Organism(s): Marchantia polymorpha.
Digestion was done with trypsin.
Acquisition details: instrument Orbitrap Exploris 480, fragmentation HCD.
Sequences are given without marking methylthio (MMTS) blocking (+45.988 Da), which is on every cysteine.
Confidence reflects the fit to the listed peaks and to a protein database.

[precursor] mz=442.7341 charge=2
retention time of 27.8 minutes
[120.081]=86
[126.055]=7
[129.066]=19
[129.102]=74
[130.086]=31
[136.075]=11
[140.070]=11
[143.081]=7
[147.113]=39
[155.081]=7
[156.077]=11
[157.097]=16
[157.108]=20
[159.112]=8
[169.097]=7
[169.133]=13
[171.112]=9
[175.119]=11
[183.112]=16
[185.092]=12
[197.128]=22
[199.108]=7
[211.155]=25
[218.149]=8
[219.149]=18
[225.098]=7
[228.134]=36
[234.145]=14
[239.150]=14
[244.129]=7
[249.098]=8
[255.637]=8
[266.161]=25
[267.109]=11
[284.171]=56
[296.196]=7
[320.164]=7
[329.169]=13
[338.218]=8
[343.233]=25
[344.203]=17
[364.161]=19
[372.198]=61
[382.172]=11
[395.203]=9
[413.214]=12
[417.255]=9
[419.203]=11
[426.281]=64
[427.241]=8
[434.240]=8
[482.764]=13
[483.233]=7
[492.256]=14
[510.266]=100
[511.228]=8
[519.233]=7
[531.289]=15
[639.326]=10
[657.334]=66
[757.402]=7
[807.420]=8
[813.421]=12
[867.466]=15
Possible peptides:
1. AGVFPEHK (confidence 99%)
Theoretical neutral mass: 883.4552 Da
Mass error: -1.8 ppm
Intensity explained: 54%
Order not shown by the fragments: none
Matched peaks:
120.081 imm F
129.066 b(2)
129.102 y(1)-H2O
130.086 y(1)-NH3
147.113 y(1)
157.097 internal-GV
228.134 b(3)
249.098 internal-EH-H2O
255.637 y(4) 2+
266.161 y(2)-H2O
267.109 internal-EH
284.171 y(2)
320.164 y(5)-H2O 2+
329.169 y(5) 2+
364.161 internal-PEH
395.203 y(3)-H2O
413.214 y(3)
492.256 y(4)-H2O
510.266 y(4)
511.228 internal-FPEH
639.326 y(5)-H2O
657.334 y(5)
813.421 y(7)